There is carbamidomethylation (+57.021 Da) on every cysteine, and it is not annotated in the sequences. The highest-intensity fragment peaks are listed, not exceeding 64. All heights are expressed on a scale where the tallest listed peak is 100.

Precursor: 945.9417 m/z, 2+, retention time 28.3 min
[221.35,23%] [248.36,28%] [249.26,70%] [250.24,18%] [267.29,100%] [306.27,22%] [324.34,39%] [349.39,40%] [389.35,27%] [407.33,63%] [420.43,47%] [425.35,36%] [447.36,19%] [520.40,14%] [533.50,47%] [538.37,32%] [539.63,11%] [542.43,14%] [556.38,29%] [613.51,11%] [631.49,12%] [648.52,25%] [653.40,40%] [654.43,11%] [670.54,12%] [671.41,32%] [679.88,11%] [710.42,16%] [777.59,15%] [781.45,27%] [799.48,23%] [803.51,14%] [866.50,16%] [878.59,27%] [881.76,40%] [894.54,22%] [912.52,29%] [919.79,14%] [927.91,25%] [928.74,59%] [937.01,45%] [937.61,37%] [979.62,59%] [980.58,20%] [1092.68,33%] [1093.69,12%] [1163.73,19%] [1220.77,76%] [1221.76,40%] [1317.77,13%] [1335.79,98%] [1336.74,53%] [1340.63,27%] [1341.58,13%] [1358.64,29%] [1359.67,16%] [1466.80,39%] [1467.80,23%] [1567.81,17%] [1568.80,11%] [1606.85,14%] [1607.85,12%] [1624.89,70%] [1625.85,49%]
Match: EHGTMN(deam)GAITTEDIATTK
Confidence: near certain, 98%
Modified residues: deamidation on N6
Calculated mass: 1889.8677 Da
Precursor mass error: +0.6 ppm
Bonds covered: 16 of 17
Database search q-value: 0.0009
Neutral mass: 1889.869 Da
Assigned peaks:
[221.35,23%] [unassigned] [248.36,28%] [y2] [249.26,70%] [b2-H2O] [250.24,18%] [unassigned] [267.29,100%] [b2] [306.27,22%] [b3-H2O] [324.34,39%] [b3] [349.39,40%] [y3] [389.35,27%] [unassigned] [407.33,63%] [b4-H2O] [420.43,47%] [y4] [425.35,36%] [b4] [447.36,19%] [unassigned] [520.40,14%] [unassigned] [533.50,47%] [y5] [538.37,32%] [b5-H2O] [539.63,11%] [unassigned] [542.43,14%] [unassigned] [556.38,29%] [b5] [613.51,11%] [unassigned] [631.49,12%] [y6-NH3] [648.52,25%] [y6] [653.40,40%] [b6-H2O] [654.43,11%] [unassigned] [670.54,12%] [unassigned] [671.41,32%] [b6] [679.88,11%] [b13(2+)] [710.42,16%] [b7-H2O] [777.59,15%] [y7] [781.45,27%] [b8-H2O] [799.48,23%] [b8] [803.51,14%] [unassigned] [866.50,16%] [unassigned] [878.59,27%] [y8] [881.76,40%] [y17(2+)] [894.54,22%] [b9-H2O] [912.52,29%] [b9] [919.79,14%] [unassigned] [927.91,25%] [unassigned] [928.74,59%] [unassigned] [937.01,45%] [parent-H2O(2+)] [937.61,37%] [unassigned] [979.62,59%] [y9] [980.58,20%] [y9+i] [1092.68,33%] [y10] [1093.69,12%] [y10+i] [1163.73,19%] [y11] [1220.77,76%] [y12] [1221.76,40%] [y12+i] [1317.77,13%] [y13-H2O] [1335.79,98%] [y13] [1336.74,53%] [y13+i] [1340.63,27%] [b13-H2O] [1341.58,13%] [b13-H2O+i] [1358.64,29%] [b13] [1359.67,16%] [b13+i] [1466.80,39%] [y14] [1467.80,23%] [y14+i] [1567.81,17%] [y15] [1568.80,11%] [y15+i] [1606.85,14%] [y16-H2O] [1607.85,12%] [unassigned] [1624.89,70%] [y16] [1625.85,49%] [y16+i]

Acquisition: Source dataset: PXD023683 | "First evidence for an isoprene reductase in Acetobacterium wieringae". The digestion used trypsin. Fragmentation was carried out by HCD, with Orbitrap Fusion Lumos as the instrument. MS2 resolution: low (0.5 m/z tolerance).